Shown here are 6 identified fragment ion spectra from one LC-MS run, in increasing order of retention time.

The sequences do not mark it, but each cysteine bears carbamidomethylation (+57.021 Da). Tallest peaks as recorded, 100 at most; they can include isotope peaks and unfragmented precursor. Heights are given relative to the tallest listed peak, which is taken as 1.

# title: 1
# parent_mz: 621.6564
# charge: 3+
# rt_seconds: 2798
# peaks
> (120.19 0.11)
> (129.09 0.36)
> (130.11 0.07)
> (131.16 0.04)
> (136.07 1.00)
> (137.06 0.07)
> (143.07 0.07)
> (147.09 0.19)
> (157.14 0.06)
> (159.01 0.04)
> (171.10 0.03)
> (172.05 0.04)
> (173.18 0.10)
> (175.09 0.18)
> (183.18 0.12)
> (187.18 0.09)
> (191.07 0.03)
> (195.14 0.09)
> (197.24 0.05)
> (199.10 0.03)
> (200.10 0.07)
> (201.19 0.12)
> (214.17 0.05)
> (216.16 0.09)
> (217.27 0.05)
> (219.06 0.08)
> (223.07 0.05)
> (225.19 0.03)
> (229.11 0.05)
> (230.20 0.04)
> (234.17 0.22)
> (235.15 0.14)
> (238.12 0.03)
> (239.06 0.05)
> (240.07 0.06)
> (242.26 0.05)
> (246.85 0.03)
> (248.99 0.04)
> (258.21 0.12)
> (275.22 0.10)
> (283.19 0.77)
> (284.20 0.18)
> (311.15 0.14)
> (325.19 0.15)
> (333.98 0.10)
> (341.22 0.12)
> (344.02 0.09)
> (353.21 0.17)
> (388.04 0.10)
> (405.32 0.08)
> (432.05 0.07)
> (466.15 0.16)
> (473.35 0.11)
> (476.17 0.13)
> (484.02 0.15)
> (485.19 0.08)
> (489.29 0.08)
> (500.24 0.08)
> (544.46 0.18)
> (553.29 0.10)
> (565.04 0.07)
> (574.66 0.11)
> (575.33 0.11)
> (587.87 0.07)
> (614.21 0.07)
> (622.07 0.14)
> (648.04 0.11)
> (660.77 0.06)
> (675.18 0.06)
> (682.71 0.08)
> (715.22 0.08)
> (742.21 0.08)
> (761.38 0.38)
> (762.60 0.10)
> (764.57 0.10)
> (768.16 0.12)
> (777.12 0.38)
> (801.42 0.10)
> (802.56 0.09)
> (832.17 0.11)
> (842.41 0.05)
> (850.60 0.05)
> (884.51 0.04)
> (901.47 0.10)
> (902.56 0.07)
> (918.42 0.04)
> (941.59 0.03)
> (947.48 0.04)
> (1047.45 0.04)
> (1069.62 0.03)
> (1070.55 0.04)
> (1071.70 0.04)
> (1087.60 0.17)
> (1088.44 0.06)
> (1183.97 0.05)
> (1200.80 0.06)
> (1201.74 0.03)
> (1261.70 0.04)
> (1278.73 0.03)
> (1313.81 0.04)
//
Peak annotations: 147.09 y1, 275.22 y2, 489.29 y4, 764.57 y6, 901.47 y7, 1087.60 y9, 544.46 y9++, 1200.80 y10, 777.12 y14++, 311.15 b2, 614.21 b11++, 129.09 y1-H2O, 258.21 y2-NH3, 884.51 y7-NH3, 768.16 y14-H2O++, 283.19 a2, 120.19 Imm-F, 136.07 Imm-Y, 902.56 y7 13C, 1088.44 y9 13C, 1201.74 y10 13C
Suggested sequence: YFASGHISVHQFTLQK, probability 99%

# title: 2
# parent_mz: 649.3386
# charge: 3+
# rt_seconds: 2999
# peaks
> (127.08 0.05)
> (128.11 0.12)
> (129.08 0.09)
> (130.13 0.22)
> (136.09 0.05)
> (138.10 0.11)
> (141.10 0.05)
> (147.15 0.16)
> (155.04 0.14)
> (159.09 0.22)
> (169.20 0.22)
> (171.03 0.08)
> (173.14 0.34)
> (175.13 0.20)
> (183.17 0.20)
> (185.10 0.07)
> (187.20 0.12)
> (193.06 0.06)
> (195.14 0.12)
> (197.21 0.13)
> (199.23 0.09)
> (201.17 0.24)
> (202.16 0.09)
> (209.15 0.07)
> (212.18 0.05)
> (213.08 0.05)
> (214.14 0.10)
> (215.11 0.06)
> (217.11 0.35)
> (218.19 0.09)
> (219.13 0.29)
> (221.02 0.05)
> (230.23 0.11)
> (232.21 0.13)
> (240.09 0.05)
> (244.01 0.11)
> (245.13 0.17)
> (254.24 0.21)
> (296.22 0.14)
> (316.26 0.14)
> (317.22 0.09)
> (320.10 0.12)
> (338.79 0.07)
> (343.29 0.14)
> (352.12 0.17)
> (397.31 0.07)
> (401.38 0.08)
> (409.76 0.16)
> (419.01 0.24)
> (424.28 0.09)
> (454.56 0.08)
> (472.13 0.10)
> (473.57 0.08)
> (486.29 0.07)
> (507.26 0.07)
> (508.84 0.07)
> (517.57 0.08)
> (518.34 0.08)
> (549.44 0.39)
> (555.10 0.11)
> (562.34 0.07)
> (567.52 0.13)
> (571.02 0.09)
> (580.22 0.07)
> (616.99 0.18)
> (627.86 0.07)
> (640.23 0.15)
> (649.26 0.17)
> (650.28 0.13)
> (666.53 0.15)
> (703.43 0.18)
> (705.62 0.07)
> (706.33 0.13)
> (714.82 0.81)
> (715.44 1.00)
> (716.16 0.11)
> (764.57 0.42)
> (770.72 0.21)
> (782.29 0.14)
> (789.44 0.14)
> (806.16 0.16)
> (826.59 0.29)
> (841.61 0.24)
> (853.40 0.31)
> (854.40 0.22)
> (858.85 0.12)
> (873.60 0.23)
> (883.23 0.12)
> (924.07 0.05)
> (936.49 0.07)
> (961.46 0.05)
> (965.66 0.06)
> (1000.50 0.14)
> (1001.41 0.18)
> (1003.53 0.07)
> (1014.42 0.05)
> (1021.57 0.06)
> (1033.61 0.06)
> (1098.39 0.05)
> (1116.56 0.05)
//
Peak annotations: 175.13 y1, 703.43 y6, 409.76 y7++, 567.52 y10++, 616.99 y11++, 666.53 y12++, 714.82 y13++, 764.57 y14++, 873.60 y16++, 924.07 y17++, 201.17 b2, 518.34 b5, 507.26 b10++, 486.29 y4-NH3, 1003.53 y9-NH3, 1116.56 y10-NH3, 183.17 b2-H2O, 173.14 a2
Suggested sequence: VTAM(ox)VPVVLSDDAETARR, probability 99%

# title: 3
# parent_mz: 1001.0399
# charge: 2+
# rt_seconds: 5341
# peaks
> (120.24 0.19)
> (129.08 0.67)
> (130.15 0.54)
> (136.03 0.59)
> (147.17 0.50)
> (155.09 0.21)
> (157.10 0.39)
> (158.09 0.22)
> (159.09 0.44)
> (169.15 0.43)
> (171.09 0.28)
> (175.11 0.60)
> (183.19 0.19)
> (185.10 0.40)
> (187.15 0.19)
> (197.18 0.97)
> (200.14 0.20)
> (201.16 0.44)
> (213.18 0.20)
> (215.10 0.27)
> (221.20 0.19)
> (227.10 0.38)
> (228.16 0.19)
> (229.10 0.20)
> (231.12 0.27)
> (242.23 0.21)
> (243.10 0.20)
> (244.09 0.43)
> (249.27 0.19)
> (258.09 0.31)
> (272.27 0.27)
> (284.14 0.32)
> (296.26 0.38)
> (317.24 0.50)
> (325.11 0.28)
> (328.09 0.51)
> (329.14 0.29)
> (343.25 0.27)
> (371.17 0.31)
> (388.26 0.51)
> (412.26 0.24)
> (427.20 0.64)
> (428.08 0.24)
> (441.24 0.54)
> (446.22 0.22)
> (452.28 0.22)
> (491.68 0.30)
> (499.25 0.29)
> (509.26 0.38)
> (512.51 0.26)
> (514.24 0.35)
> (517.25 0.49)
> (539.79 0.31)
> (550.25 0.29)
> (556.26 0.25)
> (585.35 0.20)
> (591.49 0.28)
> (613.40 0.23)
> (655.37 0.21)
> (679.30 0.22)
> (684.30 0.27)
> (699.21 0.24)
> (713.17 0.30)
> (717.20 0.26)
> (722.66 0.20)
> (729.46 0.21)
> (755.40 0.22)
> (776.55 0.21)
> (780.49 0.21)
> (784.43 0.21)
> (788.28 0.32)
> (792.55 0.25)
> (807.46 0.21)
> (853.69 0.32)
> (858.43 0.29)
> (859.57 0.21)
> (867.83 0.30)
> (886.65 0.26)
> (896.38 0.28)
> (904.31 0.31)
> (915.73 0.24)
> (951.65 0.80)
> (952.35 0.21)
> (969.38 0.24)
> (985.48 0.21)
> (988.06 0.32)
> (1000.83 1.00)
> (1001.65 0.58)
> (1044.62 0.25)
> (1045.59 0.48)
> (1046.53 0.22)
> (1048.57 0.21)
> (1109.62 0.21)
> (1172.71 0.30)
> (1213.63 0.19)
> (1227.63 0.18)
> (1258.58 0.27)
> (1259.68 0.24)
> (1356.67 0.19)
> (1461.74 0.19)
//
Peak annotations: 147.17 y1, 317.24 y3, 388.26 y4, 517.25 y5, 729.46 y7, 858.43 y8, 1044.62 y9, 1172.71 y10, 1259.68 y11, 1461.74 y13, 788.28 y14++, 853.69 y15++, 951.65 y17++, 197.18 b2, 296.26 b3, 427.20 b4, 655.37 b6, 807.46 b14++, 129.08 y1-H2O, 242.23 y2-H2O, 613.40 y6-NH3, 169.15 a2, 159.09 Imm-W, 428.08 b4 13C
Suggested sequence: VPVMIDSSKWEVIEAGLK, probability 99%

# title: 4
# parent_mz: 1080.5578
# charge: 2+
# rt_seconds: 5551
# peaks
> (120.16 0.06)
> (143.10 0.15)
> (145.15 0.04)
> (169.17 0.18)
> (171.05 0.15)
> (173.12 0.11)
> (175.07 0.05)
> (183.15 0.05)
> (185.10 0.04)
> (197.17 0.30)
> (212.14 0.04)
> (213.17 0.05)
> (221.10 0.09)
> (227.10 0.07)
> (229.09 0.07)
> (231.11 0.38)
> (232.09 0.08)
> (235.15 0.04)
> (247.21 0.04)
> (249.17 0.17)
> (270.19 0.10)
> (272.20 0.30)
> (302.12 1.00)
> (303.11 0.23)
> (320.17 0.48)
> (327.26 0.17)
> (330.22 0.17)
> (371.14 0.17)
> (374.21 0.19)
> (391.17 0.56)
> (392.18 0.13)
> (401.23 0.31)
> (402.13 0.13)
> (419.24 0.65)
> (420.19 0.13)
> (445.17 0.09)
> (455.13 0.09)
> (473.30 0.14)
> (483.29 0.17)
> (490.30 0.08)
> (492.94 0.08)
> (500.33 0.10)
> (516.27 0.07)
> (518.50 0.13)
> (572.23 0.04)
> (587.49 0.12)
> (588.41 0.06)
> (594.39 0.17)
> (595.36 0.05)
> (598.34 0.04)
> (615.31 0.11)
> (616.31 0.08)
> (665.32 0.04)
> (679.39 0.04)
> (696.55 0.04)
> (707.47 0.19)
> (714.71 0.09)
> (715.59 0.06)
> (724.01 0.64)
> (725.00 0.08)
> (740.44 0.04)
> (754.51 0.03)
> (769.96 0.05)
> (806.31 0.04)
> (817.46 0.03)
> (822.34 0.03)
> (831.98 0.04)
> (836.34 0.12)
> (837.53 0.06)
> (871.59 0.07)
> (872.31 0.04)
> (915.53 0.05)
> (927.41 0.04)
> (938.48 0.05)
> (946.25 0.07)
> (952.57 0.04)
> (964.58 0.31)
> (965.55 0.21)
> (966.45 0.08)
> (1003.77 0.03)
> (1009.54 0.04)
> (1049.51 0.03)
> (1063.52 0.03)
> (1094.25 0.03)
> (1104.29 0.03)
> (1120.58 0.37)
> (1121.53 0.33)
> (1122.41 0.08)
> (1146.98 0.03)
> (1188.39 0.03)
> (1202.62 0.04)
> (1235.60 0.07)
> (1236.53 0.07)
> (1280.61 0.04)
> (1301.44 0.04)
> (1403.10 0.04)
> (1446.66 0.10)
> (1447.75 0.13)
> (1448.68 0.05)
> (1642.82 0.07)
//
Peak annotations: 175.07 y1, 594.39 y5, 707.47 y6, 836.34 y7, 964.58 y9, 1063.52 y10, 1120.58 y11, 1446.66 y14, 724.01 y14++, 1642.82 y16, 871.59 y17++, 249.17 b2, 320.17 b3, 419.24 b4, 518.50 b5, 615.31 b6, 231.11 b2-H2O, 302.12 b3-H2O, 401.23 b4-H2O, 500.33 b5-H2O, 598.34 b6-NH3, 696.55 b7-H2O, 221.10 a2, 490.30 a5, 587.49 a6, 420.19 b4 13C, 595.36 y5 13C, 837.53 y7 13C, 965.55 y9 13C, 1121.53 y11 13C
Suggested sequence: FTAVVPVPNDGVGAEITFNGR, probability 99%

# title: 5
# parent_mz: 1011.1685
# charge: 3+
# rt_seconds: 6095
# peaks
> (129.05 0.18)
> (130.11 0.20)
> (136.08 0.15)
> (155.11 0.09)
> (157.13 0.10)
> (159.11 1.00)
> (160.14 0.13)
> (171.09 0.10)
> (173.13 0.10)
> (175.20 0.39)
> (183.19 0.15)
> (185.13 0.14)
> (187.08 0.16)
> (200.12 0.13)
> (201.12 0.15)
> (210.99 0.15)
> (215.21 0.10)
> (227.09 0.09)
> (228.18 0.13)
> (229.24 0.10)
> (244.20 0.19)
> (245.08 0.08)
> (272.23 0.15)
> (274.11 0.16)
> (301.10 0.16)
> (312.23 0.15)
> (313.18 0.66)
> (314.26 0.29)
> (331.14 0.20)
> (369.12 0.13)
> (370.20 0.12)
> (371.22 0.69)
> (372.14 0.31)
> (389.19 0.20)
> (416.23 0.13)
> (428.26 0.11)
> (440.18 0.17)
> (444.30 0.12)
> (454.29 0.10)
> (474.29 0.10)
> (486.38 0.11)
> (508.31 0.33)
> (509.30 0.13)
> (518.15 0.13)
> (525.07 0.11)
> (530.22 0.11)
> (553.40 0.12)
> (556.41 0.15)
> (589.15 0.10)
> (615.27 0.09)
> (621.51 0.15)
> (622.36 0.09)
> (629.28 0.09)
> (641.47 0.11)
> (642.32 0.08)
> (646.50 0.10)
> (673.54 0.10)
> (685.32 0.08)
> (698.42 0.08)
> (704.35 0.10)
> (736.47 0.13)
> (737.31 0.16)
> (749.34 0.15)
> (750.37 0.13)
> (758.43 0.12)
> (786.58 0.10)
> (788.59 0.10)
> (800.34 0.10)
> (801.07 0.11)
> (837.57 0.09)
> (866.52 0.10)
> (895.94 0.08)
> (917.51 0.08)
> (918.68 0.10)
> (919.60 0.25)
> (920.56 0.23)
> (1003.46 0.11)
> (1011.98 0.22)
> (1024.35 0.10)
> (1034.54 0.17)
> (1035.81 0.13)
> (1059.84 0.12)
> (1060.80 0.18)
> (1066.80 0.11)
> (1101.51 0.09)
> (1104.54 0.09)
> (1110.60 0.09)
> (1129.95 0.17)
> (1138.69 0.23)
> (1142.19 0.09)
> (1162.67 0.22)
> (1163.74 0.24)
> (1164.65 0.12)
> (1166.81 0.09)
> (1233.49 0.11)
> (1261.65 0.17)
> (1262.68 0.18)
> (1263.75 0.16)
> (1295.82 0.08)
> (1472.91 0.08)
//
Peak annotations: 175.20 y1, 274.11 y2, 371.22 y3, 508.31 y4, 621.51 y5, 749.34 y6, 919.60 y8, 1034.54 y9, 1162.67 y10, 1261.65 y11, 736.47 y13++, 801.07 y14++, 331.14 b3, 444.30 b4, 758.43 b7, 1142.19 b22++, 1262.68 b24++, 157.13 y1-H2O, 313.18 b3-H2O, 416.23 a4, 159.11 Imm-W, 509.30 y4 13C
Suggested sequence: GSWIGWAGVADSDEEPIVQDGLQLHPVR, probability 99%

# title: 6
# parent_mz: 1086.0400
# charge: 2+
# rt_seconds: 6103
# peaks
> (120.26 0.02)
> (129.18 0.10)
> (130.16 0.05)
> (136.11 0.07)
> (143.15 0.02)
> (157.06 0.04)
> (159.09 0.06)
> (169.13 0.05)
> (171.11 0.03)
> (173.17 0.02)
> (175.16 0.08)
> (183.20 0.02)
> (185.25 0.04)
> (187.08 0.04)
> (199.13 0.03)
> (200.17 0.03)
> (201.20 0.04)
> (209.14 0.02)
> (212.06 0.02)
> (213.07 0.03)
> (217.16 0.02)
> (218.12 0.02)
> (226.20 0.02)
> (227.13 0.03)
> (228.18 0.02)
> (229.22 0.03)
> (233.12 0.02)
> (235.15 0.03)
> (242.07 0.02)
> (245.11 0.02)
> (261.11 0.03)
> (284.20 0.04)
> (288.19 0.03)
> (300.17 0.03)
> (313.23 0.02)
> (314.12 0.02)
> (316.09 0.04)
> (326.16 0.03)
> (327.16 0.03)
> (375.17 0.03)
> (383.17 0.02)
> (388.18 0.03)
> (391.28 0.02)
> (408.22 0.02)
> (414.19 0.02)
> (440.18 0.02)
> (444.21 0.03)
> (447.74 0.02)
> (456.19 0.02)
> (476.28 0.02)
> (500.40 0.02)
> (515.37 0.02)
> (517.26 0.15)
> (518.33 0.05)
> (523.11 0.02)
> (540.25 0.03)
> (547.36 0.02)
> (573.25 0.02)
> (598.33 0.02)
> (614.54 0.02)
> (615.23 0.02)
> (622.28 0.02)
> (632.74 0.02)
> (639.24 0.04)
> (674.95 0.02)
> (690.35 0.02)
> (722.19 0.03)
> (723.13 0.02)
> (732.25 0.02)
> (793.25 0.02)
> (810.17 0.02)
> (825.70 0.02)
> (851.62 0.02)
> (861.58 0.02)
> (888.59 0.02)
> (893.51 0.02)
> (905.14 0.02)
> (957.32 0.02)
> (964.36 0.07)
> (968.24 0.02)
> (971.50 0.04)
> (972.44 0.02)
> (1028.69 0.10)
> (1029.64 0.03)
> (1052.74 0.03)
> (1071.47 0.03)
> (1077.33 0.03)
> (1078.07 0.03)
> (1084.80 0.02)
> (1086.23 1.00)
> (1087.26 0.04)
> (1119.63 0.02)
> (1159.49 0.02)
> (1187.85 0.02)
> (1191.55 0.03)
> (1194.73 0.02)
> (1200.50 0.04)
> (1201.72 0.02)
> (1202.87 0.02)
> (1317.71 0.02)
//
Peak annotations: 175.16 y1, 517.26 y4, 1200.50 y10, 964.36 y17++, 1028.69 y18++, 245.11 b2, 316.09 b3, 971.50 b9, 157.06 y1-H2O, 615.23 y5-NH3, 227.13 b2-H2O, 440.18 b5-H2O, 217.16 a2, 288.19 a3, 1077.33 p-H2O++, 159.09 Imm-W, 518.33 y4 13C, 972.44 b9 13C
Suggested sequence: DEAAAERLDILNEVDGVWR, probability 90%

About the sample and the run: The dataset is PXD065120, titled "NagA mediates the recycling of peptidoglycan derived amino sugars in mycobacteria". The sample was prepared from Mycolicibacterium smegmatis. Digestion of the proteins employed trypsin. Recorded on Orbitrap Fusion. Fragment m/z values are accurate only to about 0.5.